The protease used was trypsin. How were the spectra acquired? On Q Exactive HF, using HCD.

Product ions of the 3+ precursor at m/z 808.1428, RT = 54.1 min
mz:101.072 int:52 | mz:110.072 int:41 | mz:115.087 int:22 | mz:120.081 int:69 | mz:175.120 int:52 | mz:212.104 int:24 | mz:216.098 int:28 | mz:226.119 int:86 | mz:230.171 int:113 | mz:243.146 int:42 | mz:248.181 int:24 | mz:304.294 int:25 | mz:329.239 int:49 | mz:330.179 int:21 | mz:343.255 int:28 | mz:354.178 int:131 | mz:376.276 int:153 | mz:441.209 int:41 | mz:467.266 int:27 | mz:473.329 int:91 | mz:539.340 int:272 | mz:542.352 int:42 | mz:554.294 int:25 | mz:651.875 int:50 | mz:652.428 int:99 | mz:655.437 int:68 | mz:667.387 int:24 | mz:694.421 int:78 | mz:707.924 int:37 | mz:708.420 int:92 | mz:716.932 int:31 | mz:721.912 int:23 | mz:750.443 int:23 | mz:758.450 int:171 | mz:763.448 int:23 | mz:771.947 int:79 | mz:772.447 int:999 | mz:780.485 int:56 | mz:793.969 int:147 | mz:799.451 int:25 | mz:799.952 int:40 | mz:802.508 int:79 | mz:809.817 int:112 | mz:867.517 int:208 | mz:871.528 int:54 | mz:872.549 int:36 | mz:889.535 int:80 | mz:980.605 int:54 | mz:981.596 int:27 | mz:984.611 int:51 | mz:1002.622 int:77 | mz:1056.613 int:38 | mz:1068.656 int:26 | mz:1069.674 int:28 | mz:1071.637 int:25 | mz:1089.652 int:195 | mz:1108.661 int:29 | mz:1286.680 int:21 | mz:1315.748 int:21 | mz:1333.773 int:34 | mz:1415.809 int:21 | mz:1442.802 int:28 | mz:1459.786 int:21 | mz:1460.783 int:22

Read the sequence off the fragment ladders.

A precursor at m/z 808.1428 with charge 3+ means a neutral mass of 2421.407 Da.

Here is the y series, read from the C-terminus and starting from water plus a proton (19.018):
y1 376.276: +357.258 = K(+229.16)
y2 539.340: +163.064 = Y
y3 652.428: +113.088 = L/I
y4 780.485: +128.057 = Q
y5 867.517: +87.032 = S
y6 980.605: +113.088 = L/I
y7 1108.661: +128.056 = Q
y9 1333.773: +225.112 = a gap that may be P + Q (this step gives no order)
How far from the last y ion to MH+? 1088.64 = an unresolved gap

Reading the b ions from the N-terminus, with a proton (1.007) as the start:
b1 343.255: +342.248 = L/I with the terminal +229.16
b3 542.352: +199.097 = a gap that may be A + Q (this step gives no order)
b4 655.437: +113.085 = L/I
b5 802.508: +147.071 = F
b6 889.535: +87.027 = S
b7 1002.622: +113.087 = L/I
b8 1089.652: +87.030 = S

Combined: (tmt)-L{199.097}LFSLS{225.112}QLSQLYK(tmt). These steps give only the mass of each gap. L is written for L/I.

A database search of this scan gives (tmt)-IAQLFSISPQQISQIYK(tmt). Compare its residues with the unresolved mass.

199.097 Da is AQ, whose residues add up to 199.096.
225.112 Da is PQ, whose residues add up to 225.111.
Whole peptide: calculated 2421.404 Da, measured 2421.407.

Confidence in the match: near certain
Marked peaks:
376.276	y1+
539.340	y2+
652.428	y3+
780.485	y4+
867.517	y5+
980.605	y6+
1108.661	y7+
1333.773	y9+
667.387	y9++
343.255	b1+
542.352	b3+
655.437	b4+
802.508	b5+
889.535	b6+
1002.622	b7+
1089.652	b8+
763.448	y4-NH3+
1315.748	y9-H2O+
758.450	y11-H2O++
871.528	b6-H2O+
984.611	b7-H2O+
1071.637	b8-H2O+
216.098	int SQ
226.119	int PQ
354.178	int PQQ
441.209	int SPQQ
467.266	int PQQI
554.294	int PQQIS
101.072	immonium Q
120.081	immonium F
230.171	cleaved tag